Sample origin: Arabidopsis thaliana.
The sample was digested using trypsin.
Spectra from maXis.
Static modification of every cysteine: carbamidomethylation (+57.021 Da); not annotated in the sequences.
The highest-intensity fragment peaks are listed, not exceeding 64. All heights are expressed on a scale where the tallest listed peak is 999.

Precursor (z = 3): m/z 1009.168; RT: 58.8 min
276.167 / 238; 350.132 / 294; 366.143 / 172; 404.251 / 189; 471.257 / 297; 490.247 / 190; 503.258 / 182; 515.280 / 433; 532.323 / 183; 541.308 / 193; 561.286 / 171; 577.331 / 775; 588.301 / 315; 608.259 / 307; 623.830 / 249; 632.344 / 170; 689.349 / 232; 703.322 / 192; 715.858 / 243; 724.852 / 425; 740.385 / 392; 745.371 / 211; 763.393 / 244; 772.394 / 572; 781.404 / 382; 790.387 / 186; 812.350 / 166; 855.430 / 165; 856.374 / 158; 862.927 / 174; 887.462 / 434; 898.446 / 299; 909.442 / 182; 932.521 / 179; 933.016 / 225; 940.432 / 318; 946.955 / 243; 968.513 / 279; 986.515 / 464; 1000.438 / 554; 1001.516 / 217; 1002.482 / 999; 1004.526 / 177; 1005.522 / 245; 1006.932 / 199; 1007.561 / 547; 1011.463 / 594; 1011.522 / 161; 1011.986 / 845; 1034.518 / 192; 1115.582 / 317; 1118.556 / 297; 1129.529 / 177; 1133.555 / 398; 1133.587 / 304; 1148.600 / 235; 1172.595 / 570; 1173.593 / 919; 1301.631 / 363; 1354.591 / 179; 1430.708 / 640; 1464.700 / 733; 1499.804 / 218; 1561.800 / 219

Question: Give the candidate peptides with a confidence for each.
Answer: TLSSTAQTTIEIDSLYEGIDFYSTITR
Assignment confidence: 99%

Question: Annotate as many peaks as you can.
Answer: 276.167 = y2; 350.132 = int(YEG); 490.247 = b5; 561.286 = b6; 577.331 = y5; 689.349 = b7; 740.385 = y6; 772.394 = b8-H2O; 790.387 = b8; 887.462 = y7; 946.955 = y16^2; 986.515 = b10-H2O; 1002.482 = y8; 1004.526 = b10; 1115.582 = y9; 1118.556 = y19^2; 1133.555 = b11; 1172.595 = y10; 1301.631 = y11; 1430.708 = b14-H2O; 1464.700 = y12; 1561.800 = b15

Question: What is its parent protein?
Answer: Heat shock 70 kDa protein 1 (HSP70-1, P22953), residues 279 to 305 (not unique: other genes encoding it, 1).

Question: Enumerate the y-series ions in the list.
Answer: y2, y5, y6, y7, y8, y9, y10, y11, y12, y16 and y19.